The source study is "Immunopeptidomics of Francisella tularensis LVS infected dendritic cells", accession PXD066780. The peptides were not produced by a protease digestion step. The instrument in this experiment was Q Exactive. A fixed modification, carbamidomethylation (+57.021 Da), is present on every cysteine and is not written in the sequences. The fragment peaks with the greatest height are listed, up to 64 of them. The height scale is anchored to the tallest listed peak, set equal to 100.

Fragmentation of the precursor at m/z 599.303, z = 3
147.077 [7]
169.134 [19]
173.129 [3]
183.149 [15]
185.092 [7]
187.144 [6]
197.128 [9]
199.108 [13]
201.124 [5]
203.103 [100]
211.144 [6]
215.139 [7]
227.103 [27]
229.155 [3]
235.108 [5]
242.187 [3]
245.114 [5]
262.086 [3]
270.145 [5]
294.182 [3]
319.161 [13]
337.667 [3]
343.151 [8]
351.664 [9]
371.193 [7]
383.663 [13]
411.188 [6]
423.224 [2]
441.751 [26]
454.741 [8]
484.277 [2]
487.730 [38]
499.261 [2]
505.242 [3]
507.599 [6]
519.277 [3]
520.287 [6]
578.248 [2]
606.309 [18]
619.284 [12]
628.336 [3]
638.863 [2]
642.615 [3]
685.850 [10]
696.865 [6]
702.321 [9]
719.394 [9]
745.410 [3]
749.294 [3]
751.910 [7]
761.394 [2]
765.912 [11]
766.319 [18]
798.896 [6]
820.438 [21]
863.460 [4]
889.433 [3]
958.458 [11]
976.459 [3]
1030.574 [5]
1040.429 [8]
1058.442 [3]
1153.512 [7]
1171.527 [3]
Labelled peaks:
m/z 319.16: y3
m/z 383.66: b7++
m/z 505.24: b5
m/z 519.28: y5
m/z 606.31: y6
m/z 619.28: b6
m/z 702.32: b7-CH4SO
m/z 719.39: y7
m/z 749.29: b7-NH3
m/z 766.32: b7
m/z 820.44: y8
m/z 976.46: b9
m/z 1030.57: y10
Likeliest peptide: GGKDFNM(ox)PLTISSLKDG
Confidence in the match: secure, 99%
Mods: oxidation on M7 | Formula: C77H126N20O27S | Monoisotopic mass: 1794.8822 Da | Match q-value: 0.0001 | From protein: PDZ and LIM domain protein 5 (Pdlim5, Q8CI51) | Residues: 20-36 | Organism: Mus musculus | Observed mass: 1794.887 Da | Stretches of unproven order: G1-F5, P8-L9, S13-L14, K15-G17